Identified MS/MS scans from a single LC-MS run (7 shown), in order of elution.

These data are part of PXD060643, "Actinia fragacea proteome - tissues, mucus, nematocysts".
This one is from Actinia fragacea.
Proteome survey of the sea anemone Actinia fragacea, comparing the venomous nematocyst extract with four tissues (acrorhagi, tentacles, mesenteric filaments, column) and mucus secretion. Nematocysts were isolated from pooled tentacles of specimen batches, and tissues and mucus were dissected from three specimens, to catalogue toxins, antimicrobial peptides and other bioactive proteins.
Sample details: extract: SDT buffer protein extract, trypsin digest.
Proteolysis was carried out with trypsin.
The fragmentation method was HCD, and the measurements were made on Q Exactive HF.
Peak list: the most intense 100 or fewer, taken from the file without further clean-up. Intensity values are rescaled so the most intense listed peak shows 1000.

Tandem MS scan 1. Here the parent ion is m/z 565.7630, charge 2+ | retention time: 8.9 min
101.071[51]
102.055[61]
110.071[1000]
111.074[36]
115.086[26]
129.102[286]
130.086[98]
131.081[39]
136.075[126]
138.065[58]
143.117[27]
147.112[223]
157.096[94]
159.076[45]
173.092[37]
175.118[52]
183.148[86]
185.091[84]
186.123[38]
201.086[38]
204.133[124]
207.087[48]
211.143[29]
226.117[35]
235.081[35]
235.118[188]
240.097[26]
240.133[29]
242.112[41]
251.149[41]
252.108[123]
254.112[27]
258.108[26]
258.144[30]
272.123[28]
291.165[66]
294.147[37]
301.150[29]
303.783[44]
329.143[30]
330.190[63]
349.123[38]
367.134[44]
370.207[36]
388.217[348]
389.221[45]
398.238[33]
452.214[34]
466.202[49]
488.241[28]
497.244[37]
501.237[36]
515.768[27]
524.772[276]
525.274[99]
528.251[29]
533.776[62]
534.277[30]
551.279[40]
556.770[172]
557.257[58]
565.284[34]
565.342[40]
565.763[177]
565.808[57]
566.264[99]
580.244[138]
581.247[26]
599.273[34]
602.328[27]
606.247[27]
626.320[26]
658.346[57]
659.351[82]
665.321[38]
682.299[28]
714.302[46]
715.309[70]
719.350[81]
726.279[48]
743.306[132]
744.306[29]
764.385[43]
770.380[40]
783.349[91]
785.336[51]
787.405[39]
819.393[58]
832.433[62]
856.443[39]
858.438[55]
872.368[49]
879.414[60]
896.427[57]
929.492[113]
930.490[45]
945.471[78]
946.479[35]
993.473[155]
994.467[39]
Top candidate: HNDVNYPSGK [0.99]
PTMs: none
Molecular formula: C48H71N15O17
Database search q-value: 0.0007
Neutral mass: 1129.511 Da
Peak identities: 110.071: Imm-H, 111.074: Imm-H 13C, 129.102: y1-H2O, 130.086: y1-NH3, 136.075: Imm-Y, 147.112: y1, 157.096: int. PS-CO, 185.091: int. PS, 186.123: y2-H2O, 204.133: y2, 235.081: b2-NH3, 242.112: int. PSG, 252.108: b2, 291.165: y3, 329.143: int. NDV, 349.123: b3-H2O, 367.134: b3, 370.207: y4-H2O, 388.217: y4, 389.221: y4 13C, 466.202: b4, 551.279: y5, 565.763: precursor^2, 566.264: precursor^2 13C, 580.244: b5, 581.247: b5 13C, 665.321: y6, 715.309: a6, 726.279: b6-NH3, 743.306: b6, 744.306: b6 13C, 764.385: y7, 879.414: y8

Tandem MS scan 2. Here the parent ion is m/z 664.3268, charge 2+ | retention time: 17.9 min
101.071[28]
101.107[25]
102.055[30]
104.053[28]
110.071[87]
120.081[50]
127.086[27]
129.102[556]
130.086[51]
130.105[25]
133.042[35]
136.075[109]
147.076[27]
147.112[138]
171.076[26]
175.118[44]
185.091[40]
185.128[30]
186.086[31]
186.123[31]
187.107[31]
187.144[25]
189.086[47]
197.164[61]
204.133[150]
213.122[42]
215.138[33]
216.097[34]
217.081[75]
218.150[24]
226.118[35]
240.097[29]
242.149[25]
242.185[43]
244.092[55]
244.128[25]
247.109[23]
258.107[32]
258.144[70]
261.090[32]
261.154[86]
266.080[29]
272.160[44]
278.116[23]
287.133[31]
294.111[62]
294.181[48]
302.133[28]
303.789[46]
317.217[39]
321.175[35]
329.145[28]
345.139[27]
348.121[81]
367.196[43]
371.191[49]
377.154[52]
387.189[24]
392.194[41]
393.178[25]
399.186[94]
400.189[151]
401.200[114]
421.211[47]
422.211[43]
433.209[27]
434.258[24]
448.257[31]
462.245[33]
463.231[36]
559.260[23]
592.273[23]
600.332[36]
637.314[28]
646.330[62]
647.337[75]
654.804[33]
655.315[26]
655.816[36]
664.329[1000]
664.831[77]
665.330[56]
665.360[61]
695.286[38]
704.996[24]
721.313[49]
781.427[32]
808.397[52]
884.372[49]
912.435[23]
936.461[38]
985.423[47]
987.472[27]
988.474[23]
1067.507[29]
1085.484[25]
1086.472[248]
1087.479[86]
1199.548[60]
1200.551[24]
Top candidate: KITTYEEAMNK [0.99]
PTMs: none
Molecular formula: C57H94N14O20S
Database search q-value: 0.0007
Neutral mass: 1326.639 Da
Peak identities: 101.107: a1, 102.055: Imm-E, 104.053: Imm-M, 129.102: y1-H2O, 130.086: y1-NH3, 130.105: y1-H2O 13C, 136.075: Imm-Y, 147.112: y1, 242.185: b2, 244.128: y2-NH3, 261.154: y2, 392.194: y3, 463.231: y4, 592.273: y5, 655.816: precursor-NH3^2, 664.329: precursor^2, 664.831: precursor^2 13C, 665.330: precursor^2 13C2, 721.313: y6, 884.372: y7, 936.461: b8, 985.423: y8, 1067.507: b9, 1086.472: y9, 1087.479: y9 13C, 1199.548: y10, 1200.551: y10 13C

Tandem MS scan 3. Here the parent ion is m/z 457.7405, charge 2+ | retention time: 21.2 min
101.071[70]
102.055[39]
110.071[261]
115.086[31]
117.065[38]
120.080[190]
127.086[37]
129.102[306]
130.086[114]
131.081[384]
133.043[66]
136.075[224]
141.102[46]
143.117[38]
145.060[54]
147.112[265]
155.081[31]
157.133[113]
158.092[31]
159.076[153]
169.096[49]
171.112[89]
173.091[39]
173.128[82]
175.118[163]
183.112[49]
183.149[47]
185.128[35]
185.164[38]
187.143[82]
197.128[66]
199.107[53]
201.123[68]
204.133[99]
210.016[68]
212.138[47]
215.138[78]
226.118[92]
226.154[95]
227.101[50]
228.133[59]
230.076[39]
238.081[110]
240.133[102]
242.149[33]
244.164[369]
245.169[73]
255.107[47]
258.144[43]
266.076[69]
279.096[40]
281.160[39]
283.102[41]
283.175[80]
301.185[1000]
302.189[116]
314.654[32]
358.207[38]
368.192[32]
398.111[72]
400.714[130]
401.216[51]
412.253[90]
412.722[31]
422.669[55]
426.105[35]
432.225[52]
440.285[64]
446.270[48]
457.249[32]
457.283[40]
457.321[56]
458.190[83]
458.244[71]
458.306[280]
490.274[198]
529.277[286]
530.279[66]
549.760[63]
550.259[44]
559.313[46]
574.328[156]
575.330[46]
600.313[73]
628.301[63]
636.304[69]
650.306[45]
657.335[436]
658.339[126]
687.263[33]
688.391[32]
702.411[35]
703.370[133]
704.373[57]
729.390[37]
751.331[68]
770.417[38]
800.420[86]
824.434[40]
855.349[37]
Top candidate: GSIGAPMPGK [0.99]
PTMs: none
Molecular formula: C39H67N11O12S
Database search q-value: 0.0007
Neutral mass: 913.466 Da
Peak identities: 117.065: a2, 129.102: y1-H2O, 130.086: y1-NH3, 145.060: b2, 147.112: y1, 204.133: y2, 226.118: int. GAP, 240.133: b3-H2O, 242.149: int. IGA, 258.144: b3, 283.175: y3-H2O, 301.185: y3, 302.189: y3 13C, 368.192: b5-H2O, 432.225: y4, 529.277: y5, 530.279: y5 13C, 600.313: y6, 657.335: y7, 658.339: y7 13C, 770.417: y8

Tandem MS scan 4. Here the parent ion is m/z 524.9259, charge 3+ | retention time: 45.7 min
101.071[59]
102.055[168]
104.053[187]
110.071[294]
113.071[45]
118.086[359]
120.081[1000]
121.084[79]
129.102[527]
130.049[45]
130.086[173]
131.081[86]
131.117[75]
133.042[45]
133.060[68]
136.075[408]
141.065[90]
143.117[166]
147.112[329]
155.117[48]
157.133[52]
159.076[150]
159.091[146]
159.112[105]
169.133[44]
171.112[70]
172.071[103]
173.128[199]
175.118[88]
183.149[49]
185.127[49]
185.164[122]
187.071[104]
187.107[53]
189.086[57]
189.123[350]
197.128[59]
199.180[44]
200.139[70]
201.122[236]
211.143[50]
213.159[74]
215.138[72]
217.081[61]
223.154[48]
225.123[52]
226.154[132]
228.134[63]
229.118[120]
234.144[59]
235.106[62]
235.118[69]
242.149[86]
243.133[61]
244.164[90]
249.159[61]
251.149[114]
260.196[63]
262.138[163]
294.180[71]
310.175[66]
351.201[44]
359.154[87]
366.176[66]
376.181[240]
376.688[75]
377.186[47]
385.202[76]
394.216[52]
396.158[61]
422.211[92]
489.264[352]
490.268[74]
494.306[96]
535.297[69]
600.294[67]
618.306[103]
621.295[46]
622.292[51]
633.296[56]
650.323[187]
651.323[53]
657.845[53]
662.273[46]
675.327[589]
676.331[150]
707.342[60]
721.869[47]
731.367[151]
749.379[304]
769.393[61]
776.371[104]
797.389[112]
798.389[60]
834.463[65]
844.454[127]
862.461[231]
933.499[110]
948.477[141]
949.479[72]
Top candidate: GNLHLDFTGELNDK [0.99]
PTMs: none
Molecular formula: C68H105N19O24
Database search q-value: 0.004
Neutral mass: 1571.756 Da
Peak identities: 102.055: Imm-E, 110.071: Imm-H, 120.081: Imm-F, 121.084: Imm-F 13C, 129.102: y1-H2O, 130.086: y1-NH3, 147.112: y1, 172.071: b2, 262.138: y2, 359.154: y3-NH3, 366.176: int. HLD, 376.181: y3, 377.186: y3 13C, 394.216: a4, 422.211: b4, 489.264: y4, 490.268: y4 13C, 535.297: b5, 600.294: y5-H2O, 618.306: y5, 633.296: b6-NH3, 650.323: b6, 651.323: b6 13C, 675.327: y6, 676.331: y6 13C, 769.393: a7, 776.371: y7, 797.389: b7, 798.389: b7 13C

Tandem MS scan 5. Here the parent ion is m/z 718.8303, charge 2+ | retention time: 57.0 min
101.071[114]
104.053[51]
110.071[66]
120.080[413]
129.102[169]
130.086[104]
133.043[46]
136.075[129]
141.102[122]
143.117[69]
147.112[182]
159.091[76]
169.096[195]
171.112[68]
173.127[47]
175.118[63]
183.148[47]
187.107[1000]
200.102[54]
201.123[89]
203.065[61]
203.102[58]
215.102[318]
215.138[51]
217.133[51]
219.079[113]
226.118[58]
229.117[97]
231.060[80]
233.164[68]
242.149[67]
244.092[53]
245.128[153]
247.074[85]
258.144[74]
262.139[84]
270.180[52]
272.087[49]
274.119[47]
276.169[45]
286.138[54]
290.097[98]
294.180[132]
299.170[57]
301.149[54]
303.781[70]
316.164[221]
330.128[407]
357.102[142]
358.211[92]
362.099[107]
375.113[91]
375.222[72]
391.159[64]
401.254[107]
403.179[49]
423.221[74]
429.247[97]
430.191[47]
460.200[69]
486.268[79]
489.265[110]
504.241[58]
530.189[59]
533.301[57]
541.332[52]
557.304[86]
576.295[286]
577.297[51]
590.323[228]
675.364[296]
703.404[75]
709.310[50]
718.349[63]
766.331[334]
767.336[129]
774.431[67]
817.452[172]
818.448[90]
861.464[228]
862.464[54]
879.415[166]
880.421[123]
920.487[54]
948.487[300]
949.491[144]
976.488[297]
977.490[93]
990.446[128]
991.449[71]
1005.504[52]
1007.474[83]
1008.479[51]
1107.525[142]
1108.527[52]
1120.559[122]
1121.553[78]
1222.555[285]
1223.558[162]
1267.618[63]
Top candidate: DVDMDSVVSNLDK [0.99]
PTMs: none
Molecular formula: C58H97N15O25S
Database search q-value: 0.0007
Neutral mass: 1435.646 Da
Peak identities: 104.053: Imm-M, 129.102: y1-H2O, 130.086: y1-NH3, 147.112: y1, 187.107: a2, 215.102: b2, 262.139: y2, 301.149: int. VSN, 330.128: b3, 362.099: int. DMD, 375.222: y3, 430.191: int. SNLD, 489.265: y4, 576.295: y5, 577.297: y5 13C, 675.364: y6, 774.431: y7, 861.464: y8, 862.464: y8 13C, 976.488: y9, 977.490: y9 13C, 1107.525: y10, 1108.527: y10 13C, 1222.555: y11, 1223.558: y11 13C

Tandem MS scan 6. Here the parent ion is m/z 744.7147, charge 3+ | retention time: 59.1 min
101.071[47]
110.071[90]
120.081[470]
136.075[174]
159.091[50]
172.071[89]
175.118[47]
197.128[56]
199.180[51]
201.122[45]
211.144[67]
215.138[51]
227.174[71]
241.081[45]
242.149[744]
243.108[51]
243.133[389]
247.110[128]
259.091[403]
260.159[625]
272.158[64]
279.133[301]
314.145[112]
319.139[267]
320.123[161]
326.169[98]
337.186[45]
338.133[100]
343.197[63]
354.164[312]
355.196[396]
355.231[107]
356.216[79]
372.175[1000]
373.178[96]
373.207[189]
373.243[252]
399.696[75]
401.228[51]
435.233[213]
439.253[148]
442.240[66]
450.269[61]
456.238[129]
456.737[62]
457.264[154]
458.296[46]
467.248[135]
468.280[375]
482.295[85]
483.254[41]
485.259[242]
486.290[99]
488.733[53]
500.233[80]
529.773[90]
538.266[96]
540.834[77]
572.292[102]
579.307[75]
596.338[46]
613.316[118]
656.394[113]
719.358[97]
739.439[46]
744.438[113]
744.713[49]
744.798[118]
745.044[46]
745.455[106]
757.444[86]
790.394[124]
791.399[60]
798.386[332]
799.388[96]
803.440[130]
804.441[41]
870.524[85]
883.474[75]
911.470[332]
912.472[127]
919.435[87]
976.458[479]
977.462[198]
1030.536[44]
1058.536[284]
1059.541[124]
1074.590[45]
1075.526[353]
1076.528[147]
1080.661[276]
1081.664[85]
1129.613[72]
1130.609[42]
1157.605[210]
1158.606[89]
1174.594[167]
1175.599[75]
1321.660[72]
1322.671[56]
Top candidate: RPFPGENIFVVGEAFHPYR [0.99]
PTMs: none
Molecular formula: C106H150N28O26
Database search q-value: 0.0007
Neutral mass: 2231.122 Da
Peak identities: 110.071: Imm-H, 120.081: Imm-F, 136.075: Imm-Y, 175.118: y1, 399.696: b7^2, 401.228: b3, 435.233: y3, 456.238: b8^2, 456.737: b8^2 13C, 488.733: y8^2, 529.773: b9^2, 538.266: y9^2, 572.292: y4, 579.307: b10^2, 719.358: y5, 744.713: precursor^3, 745.044: precursor^3 13C, 790.394: y6, 791.399: y6 13C, 798.386: b7, 799.388: b7 13C, 883.474: a8, 911.470: b8, 912.472: b8 13C, 919.435: y7, 976.458: y8, 977.462: y8 13C, 1030.536: a9, 1058.536: b9, 1059.541: b9 13C, 1075.526: y9, 1076.528: y9 13C, 1129.613: a10, 1130.609: a10 13C, 1157.605: b10, 1158.606: b10 13C, 1174.594: y10, 1175.599: y10 13C, 1321.660: y11, 1322.671: y11 13C

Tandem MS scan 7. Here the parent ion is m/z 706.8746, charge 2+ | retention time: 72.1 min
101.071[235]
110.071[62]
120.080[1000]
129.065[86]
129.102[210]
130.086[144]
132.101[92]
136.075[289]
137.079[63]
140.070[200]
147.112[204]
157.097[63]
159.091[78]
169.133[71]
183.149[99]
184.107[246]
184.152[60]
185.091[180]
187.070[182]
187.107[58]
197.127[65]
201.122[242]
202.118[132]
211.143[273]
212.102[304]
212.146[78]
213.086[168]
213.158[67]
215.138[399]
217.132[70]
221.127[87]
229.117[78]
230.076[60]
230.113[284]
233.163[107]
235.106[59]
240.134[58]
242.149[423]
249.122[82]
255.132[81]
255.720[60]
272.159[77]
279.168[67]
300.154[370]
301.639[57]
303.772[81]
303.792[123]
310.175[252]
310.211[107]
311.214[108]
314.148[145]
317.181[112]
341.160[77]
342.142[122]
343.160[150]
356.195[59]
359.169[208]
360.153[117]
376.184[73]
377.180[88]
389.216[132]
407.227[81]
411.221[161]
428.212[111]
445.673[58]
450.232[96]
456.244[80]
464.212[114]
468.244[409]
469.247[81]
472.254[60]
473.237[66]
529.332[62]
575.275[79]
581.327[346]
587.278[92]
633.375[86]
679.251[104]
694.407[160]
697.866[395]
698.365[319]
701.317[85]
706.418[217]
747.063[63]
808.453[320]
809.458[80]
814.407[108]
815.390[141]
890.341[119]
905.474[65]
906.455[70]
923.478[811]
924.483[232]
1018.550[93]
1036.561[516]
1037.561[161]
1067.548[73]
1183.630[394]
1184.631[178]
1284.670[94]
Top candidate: QTFLDNLLGTYK [0.99]
PTMs: none
Molecular formula: C65H101N15O20
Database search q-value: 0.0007
Neutral mass: 1411.735 Da
Peak identities: 101.071: a1, 120.080: Imm-F, 129.102: y1-H2O, 130.086: y1-NH3, 136.075: Imm-Y, 137.079: Imm-Y 13C, 147.112: y1, 201.122: int. LD-CO, 202.118: a2, 212.102: b2-H2O, 213.086: b2-NH3, 221.127: int. TF-CO, 229.117: int. LD, 230.076: int. DN, 230.113: b2, 249.122: int. TF, 272.159: int. LGT, 310.175: y2, 343.160: int. LDN, 359.169: b3-H2O, 360.153: b3-NH3, 376.184: int. FLD, 377.180: b3, 411.221: y3, 450.232: y4-H2O, 456.244: int. LDNL, 468.244: y4, 469.247: y4 13C, 472.254: b4-H2O, 473.237: b4-NH3, 581.327: y5, 587.278: b5-H2O, 694.407: y6, 697.866: precursor-H2O^2, 698.365: precursor-H2O^2 13C, 701.317: b6-H2O, 808.453: y7, 809.458: y7 13C, 814.407: b7-H2O, 815.390: b7-NH3, 905.474: y8-H2O, 906.455: y8-NH3, 923.478: y8, 924.483: y8 13C, 1018.550: y9-H2O, 1036.561: y9, 1037.561: y9 13C, 1183.630: y10, 1184.631: y10 13C, 1284.670: y11